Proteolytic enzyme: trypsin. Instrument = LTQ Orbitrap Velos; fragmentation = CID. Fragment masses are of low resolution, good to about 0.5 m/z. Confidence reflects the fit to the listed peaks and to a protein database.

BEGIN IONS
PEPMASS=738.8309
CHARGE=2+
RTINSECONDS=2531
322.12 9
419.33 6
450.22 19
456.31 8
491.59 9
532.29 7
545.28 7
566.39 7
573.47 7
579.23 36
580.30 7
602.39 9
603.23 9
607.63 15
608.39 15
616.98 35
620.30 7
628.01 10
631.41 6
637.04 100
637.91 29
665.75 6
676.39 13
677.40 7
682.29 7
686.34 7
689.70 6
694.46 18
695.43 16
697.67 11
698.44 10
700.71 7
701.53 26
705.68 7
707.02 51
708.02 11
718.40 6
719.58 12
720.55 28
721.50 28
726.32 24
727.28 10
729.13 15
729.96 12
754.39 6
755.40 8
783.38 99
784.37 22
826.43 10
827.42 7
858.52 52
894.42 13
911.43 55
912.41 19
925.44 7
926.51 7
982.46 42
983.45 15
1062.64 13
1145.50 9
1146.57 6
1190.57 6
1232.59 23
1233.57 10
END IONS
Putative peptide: LMSYAQGFEQM(+15.99)R
Certainty: 99%
Formula: C63H97N17O20S2
Matched intensity: 46%
Observed mass: 1475.647 Da
Ions assigned:
322.12	y2
450.22	y3
456.31	y7^2+
566.39	b5
573.47	y9^2+
579.23	y4
580.30	y4 isotope
616.98	y10^2+
676.39	b6-H2O
682.29	y11^2+
694.46	b6
726.32	y5
727.28	y5 isotope
783.38	y6
784.37	y6 isotope
894.42	y7-NH3
911.43	y7
912.41	y7 isotope
982.46	y8
983.45	y8 isotope
1145.50	y9
1146.57	y9 isotope
1232.59	y10
1233.57	y10 isotope